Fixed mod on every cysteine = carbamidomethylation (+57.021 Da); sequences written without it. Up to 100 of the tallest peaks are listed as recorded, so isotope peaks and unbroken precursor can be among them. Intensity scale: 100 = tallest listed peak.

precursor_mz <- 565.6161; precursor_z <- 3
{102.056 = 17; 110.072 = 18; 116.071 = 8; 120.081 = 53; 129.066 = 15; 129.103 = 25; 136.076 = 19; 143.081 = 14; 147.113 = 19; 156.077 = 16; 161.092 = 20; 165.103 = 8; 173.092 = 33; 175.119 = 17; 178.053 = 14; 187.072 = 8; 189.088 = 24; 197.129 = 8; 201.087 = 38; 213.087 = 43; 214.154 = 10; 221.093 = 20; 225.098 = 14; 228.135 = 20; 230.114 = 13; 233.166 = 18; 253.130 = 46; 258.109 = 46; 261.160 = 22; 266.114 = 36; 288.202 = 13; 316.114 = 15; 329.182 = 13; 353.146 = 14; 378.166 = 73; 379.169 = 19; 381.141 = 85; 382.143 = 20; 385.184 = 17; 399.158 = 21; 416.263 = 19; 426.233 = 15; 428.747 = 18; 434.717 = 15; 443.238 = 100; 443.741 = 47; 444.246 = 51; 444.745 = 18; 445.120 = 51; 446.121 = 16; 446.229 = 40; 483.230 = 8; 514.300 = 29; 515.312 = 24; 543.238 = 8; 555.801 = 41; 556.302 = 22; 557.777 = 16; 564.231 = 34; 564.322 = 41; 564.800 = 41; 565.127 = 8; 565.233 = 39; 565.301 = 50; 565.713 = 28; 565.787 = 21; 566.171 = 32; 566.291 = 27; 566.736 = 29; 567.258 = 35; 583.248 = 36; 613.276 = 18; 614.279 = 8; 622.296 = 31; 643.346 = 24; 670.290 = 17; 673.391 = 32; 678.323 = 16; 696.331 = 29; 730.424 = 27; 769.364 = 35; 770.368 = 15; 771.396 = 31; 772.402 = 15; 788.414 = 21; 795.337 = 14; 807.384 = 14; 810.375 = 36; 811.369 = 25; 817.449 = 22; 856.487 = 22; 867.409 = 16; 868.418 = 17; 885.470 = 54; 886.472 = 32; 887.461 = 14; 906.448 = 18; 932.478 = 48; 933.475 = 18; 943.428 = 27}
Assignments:
y9++	443.238
y9	885.470
y9++ iso2	444.246
y9++ iso1	443.741
b6	583.248
b8	810.375
y9 iso1	886.472
y7	673.391
y8-NH3	771.396
b7	696.331
y1-H2O	129.103
y8	788.414
b4	399.158
y1	147.113
immonium H	110.072
y9++ iso3	444.745
b7-H2O	678.323
y8-NH3 iso1	772.402
b2	225.098
Top hit: SHSSPSLNPDASPVTAK
Posterior probability: 0.99
PTMs: none
Chemical formula: C71H115N21O27
Calculated mass: 1693.8271 Da
Matched intensity: 24%
Bonds covered: 8 of 16
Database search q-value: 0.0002
Species: Rattus norvegicus
Precursor neutral mass: 1693.826 Da
Order not shown by the fragments: S1-H2, P5-S6, A11-A16

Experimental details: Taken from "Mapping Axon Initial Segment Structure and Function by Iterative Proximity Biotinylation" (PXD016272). Origin (species): Rattus norvegicus. Recorded for this sample: strain: Sprague-Dawley; material: primary hippocampal neurons; extract: streptavidin pull-down of biotinylated proteins. Enzyme: trypsin. Fragmentation by HCD.